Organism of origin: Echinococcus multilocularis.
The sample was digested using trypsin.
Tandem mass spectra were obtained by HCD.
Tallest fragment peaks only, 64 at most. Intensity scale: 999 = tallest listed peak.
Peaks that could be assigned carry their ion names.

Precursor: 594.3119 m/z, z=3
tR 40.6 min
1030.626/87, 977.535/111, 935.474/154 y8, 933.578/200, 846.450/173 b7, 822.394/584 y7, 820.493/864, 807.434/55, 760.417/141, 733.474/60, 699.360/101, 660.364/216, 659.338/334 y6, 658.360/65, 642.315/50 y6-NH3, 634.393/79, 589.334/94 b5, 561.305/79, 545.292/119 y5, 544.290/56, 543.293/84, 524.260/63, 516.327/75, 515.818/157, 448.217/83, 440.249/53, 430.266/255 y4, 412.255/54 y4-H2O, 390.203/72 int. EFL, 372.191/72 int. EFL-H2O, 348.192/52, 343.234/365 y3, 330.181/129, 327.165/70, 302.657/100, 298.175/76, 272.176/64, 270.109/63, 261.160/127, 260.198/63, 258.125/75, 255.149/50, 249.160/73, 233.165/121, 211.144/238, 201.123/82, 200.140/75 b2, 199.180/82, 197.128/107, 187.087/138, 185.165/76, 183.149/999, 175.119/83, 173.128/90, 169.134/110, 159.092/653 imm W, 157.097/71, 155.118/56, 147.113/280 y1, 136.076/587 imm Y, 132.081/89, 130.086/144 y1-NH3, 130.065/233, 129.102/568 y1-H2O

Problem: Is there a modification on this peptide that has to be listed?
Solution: No, none.

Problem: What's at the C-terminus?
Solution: Lysine [K].

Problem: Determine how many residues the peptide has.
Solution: 15 residues long.

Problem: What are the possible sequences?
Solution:
1. AKEFLAWLYNDSPVK (near certain)